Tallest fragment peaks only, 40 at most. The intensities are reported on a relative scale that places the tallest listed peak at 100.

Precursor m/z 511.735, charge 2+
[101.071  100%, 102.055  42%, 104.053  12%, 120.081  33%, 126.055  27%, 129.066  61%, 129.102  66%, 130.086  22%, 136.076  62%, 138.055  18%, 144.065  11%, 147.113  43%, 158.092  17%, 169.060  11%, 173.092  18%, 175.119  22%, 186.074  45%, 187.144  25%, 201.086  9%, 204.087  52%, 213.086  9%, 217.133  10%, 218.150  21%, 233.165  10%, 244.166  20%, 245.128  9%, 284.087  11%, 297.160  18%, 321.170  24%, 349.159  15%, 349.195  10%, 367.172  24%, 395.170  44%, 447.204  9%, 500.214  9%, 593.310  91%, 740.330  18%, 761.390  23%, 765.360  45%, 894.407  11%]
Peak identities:
147.113,y1
218.150,y2
349.195,y3
593.310,y5
297.160,y5++
765.360,y7
894.407,y8
129.066,b2
129.102,y1-H2O
130.086,y1-NH3
101.071,a2
173.092,internal-AE-CO
201.086,internal-AE
213.086,internal-DP
217.133,internal-PF-CO
245.128,internal-PF
447.204,internal-PFMA
102.055,immonium E
104.053,immonium M
120.081,immonium F
Best candidate: GAEGDPFMAK - near certain
Theoretical neutral mass: 1021.4539 Da; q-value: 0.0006; Residues the ladder does not order: G1-A2, G4-D5, P6-F7

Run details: Digestion protease: trypsin. Spectra were acquired by HCD fragmentation; the instrument was Q Exactive HF.